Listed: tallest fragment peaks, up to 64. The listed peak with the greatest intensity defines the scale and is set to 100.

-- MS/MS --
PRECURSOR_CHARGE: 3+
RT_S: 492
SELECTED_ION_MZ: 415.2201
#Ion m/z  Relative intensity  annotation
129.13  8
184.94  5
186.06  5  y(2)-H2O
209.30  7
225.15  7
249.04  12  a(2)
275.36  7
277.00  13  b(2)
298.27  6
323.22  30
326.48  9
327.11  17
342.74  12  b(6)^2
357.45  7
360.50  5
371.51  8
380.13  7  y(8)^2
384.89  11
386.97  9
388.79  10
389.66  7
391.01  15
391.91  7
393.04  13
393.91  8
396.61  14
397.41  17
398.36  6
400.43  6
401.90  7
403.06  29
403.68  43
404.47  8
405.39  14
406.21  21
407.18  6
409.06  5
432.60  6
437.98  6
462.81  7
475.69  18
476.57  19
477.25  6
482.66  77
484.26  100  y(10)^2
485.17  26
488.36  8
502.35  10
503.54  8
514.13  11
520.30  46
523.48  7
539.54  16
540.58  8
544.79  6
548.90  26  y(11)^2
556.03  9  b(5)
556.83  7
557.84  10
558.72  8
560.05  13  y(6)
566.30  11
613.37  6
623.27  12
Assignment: FEHAAKGVEAGK
Reliability: 99%
Modifications: none
Chemical formula: C55H86N16O17
Backbone bonds with an ion: 5 of 11
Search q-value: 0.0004
Protein match: Adenylosuccinate lyase (C8U37_11340, A0A2T5IIG7)
Position in protein: 168-179
Measured neutral mass: 1242.638 Da

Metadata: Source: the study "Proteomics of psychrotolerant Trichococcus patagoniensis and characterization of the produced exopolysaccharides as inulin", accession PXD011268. The sample derives from Trichococcus patagoniensis. Sample details: strain: DSM 18806T; material: cells; treatment: growth at 30 °C; extract: French press lysate, in-gel tryptic digest; fraction: gel slice b. Proteins were digested with trypsin. Instrument used: LTQ Orbitrap. Fragmentation used: CID. Fragments were measured at unit resolution, so match them within 0.5 m/z.